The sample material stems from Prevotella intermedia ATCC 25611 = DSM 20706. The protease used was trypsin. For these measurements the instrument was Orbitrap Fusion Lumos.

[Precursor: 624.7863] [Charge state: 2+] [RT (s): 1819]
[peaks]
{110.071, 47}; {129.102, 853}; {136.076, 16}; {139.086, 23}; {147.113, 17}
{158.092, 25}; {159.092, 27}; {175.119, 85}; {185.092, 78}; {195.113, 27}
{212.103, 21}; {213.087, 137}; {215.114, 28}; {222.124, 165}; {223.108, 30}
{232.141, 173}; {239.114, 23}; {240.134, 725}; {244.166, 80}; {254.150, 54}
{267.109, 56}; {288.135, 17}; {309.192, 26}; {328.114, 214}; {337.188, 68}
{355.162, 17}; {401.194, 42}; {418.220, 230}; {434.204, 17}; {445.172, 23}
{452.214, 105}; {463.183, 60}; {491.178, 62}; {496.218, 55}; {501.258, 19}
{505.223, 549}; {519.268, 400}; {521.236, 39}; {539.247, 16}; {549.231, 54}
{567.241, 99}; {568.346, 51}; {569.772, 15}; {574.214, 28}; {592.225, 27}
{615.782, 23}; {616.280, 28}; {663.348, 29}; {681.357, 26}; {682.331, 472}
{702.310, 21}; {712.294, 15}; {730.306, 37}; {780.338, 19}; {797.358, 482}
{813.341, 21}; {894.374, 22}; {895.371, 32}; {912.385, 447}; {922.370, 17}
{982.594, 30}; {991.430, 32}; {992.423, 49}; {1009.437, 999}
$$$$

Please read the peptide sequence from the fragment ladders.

Neutral precursor mass: 1247.558 Da, from m/z 624.7863 at charge 2+.

y ladder from the C-terminus, baseline water + proton = 19.018:
y1 175.119: +156.101 = R
y2 232.141: +57.022 = G
y3 418.220: +186.079 = W
y4 519.268: +101.048 = T
y5 682.331: +163.063 = Y
y6 797.358: +115.027 = D
y7 912.385: +115.027 = D
y8 1009.437: +97.052 = P
What remains between the final y ion and the whole peptide (MH+)? 239.13 = residues not identified by this step

We read the b series from the N-terminus, starting from a proton (1.007):
b? 240.134: +239.127 = residues not identified by this step
b? 337.188: +97.054 = P
b? 452.214: +115.026 = D
b? 567.241: +115.027 = D
b? 730.306: +163.065 = Y

What the steps support is (239.127 Da)PDDYTWGR; they leave the rest open.

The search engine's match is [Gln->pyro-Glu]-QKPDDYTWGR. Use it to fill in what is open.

[Gln->pyro-Glu]-QK weighs 239.127, for the gap of 239.127.
The whole peptide comes to 1247.557 Da, against 1247.558 measured.

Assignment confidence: 99%
Assigned peaks:
y8: 1009.437
b2: 240.134
y8(2+): 505.223
y6: 797.358
y5: 682.331
y7: 912.385
y4: 519.268
y3: 418.220
internal PDD: 328.114
y2: 232.141
b2-H2O: 222.124
internal PD: 213.087
b4: 452.214
b5: 567.241
y1: 175.119
internal PD-CO: 185.092
b3: 337.188
internal PDDY: 491.178
y8-H2O(2+): 496.218
b5-H2O: 549.231
y3-NH3: 401.194
b6: 730.306
y8-H2O: 991.430
b2-NH3: 223.108
precursor-H2O(2+) M+1: 616.280
y2-NH3: 215.114
immonium W: 159.092
internal PDDYT: 592.225
a3: 309.192
y1-NH3: 158.092
precursor-H2O(2+): 615.782
y7-H2O: 894.374
a6: 702.310
b7-H2O: 813.341
y4-H2O: 501.258
y6-NH3: 780.338
internal TW: 288.135
b4-H2O: 434.204
a5: 539.247
immonium Y: 136.076
b6-H2O: 712.294